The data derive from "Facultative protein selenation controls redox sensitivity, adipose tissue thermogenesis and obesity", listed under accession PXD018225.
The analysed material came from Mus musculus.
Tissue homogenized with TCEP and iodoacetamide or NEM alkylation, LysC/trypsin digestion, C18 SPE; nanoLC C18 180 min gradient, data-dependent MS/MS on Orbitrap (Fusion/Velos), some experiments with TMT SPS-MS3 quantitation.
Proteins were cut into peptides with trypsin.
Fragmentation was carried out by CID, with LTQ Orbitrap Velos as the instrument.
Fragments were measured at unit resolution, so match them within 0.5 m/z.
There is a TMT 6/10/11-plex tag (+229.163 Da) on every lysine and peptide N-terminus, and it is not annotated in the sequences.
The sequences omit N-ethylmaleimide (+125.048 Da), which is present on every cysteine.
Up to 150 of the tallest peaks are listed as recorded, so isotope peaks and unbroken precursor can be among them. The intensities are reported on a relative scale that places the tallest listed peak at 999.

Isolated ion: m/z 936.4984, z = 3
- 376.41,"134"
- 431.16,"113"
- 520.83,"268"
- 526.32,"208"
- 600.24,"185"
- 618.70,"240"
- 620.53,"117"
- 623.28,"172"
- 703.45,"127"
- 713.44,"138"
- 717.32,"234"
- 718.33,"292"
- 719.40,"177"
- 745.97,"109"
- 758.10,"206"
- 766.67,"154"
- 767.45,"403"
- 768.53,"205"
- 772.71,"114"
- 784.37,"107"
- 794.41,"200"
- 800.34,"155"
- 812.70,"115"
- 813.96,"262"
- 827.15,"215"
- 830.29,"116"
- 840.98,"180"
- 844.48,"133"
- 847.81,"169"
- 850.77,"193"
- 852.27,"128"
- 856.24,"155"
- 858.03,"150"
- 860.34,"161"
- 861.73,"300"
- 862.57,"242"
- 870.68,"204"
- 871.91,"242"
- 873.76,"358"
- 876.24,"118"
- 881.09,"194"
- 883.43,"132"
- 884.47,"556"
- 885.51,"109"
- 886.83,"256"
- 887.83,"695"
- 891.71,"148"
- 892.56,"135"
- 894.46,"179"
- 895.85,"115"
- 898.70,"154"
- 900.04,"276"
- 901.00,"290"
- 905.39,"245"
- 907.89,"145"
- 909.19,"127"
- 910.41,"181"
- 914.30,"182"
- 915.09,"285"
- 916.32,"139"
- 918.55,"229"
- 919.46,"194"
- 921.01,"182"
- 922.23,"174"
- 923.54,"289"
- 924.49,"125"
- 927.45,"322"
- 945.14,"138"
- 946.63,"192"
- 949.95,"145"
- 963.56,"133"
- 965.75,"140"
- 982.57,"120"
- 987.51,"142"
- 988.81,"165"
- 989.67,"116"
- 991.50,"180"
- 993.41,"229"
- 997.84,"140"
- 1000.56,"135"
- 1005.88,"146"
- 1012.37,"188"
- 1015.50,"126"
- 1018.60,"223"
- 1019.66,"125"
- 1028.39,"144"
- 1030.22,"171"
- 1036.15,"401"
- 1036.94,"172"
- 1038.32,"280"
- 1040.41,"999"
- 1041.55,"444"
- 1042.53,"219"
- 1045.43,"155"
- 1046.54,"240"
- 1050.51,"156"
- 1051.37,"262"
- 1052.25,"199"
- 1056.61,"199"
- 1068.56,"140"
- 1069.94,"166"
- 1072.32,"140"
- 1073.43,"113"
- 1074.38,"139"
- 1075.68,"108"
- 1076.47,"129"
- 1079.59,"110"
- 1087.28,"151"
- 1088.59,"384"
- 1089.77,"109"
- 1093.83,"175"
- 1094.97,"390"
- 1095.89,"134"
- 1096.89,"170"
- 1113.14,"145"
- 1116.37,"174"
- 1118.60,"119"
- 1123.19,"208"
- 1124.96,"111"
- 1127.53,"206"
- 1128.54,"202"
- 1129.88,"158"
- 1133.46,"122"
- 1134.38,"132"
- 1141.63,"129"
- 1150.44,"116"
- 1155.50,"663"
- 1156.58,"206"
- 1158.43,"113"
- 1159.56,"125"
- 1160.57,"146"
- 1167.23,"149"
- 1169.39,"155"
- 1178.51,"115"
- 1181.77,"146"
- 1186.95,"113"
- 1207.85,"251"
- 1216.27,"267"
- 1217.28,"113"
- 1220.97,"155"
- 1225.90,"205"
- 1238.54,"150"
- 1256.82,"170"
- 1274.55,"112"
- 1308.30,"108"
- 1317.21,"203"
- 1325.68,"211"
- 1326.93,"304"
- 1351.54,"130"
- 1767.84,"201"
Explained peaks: y7 at 717.32, y10 at 1040.41, y11 at 1127.53, y16^2 at 827.15, b7 at 1056.61, b8 at 1155.50, b13^2 at 840.98, b14 at 1767.84, b14^2 at 884.47, b18^2 at 1094.97, b19^2 at 1123.19, b23^2 at 1317.21, b12-H2O^2 at 767.45, y10+i at 1041.55, b8+i at 1156.58
Shortlist:
- LAECVSVVPVTVESPPEPGAVAFR (weak, 60%)
- something unlisted (weak, 40%)
Neutral mass: 2806.473 Da